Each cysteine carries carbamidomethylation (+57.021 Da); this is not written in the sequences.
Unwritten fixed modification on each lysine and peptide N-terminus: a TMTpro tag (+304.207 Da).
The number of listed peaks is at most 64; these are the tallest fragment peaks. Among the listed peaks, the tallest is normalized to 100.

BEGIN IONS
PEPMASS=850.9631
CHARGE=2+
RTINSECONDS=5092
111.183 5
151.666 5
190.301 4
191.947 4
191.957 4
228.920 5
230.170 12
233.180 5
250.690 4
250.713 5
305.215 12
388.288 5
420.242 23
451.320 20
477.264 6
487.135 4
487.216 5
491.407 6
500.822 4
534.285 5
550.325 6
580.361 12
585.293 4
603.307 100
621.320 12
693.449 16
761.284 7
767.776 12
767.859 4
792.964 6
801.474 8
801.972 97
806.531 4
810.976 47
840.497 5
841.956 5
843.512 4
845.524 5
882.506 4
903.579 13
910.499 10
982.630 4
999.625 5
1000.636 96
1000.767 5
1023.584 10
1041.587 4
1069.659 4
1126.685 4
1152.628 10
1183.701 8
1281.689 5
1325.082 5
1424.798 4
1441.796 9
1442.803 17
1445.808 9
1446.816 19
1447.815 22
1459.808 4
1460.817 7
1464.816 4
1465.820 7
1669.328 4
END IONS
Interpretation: DGGS(+79.97)PPLLEK [confident]
Modifications: phosphorylation on S4
Molecular formula: C60[13C]14H124N13[15N]4O25P
Monoisotopic mass: 1699.9043 Da
Precursor mass error: +4.3 ppm
Explained intensity: 60%
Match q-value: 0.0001
Source protein: BCL-6 corepressor (Bcor, Q8CGN4)
Organism: Mus musculus
Measured neutral mass: 1699.912 Da
Residues the ladder does not order: none
What each peak is:
305.215: intact tag
420.242: b1
451.320: y1
477.264: b2
500.822: y6²⁺
534.285: b3
550.325: internal-PPLLE
580.361: y2
603.307: b4-H3PO4
693.449: y3
801.972: prec-H3PO4²⁺
806.531: y4
841.956: prec-H2O²⁺
903.579: y5
910.499: b7-H3PO4
982.630: y6-H2O
1000.636: y6
1023.584: b8-H3PO4
1069.659: y7-H3PO4
1126.685: y8-H3PO4
1152.628: b9-H3PO4
1183.701: y9-H3PO4
1281.689: y9

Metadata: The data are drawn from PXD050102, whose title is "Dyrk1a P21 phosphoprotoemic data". The sample analysed here came from Mus musculus. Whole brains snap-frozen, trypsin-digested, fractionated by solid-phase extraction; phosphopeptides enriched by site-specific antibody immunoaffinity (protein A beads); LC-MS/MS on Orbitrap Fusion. Recorded for this sample: material: whole brain; time: postnatal day 21; extract: phosphopeptide immunoaffinity enrichment. The peptides result from digestion with trypsin. The instrument in this experiment was Orbitrap Fusion; ions were fragmented by HCD.